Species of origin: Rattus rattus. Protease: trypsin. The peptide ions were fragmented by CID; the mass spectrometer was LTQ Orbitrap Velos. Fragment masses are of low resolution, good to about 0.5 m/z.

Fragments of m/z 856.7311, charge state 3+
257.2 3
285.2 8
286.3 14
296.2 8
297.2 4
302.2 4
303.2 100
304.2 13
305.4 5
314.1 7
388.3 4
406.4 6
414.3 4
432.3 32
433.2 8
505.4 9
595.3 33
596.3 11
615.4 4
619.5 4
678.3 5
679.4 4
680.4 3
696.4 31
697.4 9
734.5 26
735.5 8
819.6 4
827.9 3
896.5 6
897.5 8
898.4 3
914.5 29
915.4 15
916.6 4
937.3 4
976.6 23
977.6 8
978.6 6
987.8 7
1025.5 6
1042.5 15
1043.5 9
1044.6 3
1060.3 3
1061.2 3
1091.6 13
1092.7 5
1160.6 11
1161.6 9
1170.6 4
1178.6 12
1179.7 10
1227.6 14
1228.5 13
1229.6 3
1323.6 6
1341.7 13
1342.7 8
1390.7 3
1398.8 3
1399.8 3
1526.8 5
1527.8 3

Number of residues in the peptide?
18 residues long.

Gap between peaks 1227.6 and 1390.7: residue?
Subtraction gives 163.1, which matches the residue mass of tyrosine (Y) (163.1).

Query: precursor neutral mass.
2567.171 Da, where the mass equals 3 times (m/z − 1.00728).

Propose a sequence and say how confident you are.
(itraq8)-TVNDLEDSYGQQW(diox)TYEQR (confidence 90%)

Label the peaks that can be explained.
{"y2": 303.2, "y4": 595.3, "y3": 432.3, "y5": 696.4, "y6": 914.5, "b4": 734.5, "b6": 976.6, "y6 isotope": 915.4, "y7": 1042.5, "y2-NH3": 286.3, "y9": 1227.6, "b9": 1341.7, "b7": 1091.6, "y9 isotope": 1228.5, "b8": 1178.6, "y4 isotope": 596.3, "b8-H2O": 1160.6, "b8 isotope": 1179.7, "y7 isotope": 1043.5, "y5 isotope": 697.4, "b2": 505.4, "b8-H2O isotope": 1161.6, "b6 isotope": 977.6, "y3 isotope": 433.2, "y6-NH3": 897.5, "b9 isotope": 1342.7, "y2-H2O": 285.2, "b4 isotope": 735.5, "y7-NH3": 1025.5, "b1": 406.4, "b9-H2O": 1323.6, "y6-H2O": 896.5, "b7 isotope": 1092.7, "b11": 1526.8, "y5-H2O": 678.3, "b3": 619.5, "y3-H2O": 414.3, "y8": 1170.6, "b10": 1398.8, "b11 isotope": 1527.8, "b12++": 827.9, "b10 isotope": 1399.8, "y10": 1390.7, "y6-NH3 isotope": 898.4}

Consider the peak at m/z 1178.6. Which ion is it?
The ion observed at m/z 1178.6 is b8. It represents the first 8 residues (TVNDLEDS), charge 1+.

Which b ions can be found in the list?
b1, b2, b3, b4, b6, b7, b8, b9, b10, b11 and b12.

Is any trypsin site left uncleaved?
No missed sites.

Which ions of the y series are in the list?
y2, y3, y4, y5, y6, y7, y8, y9 and y10.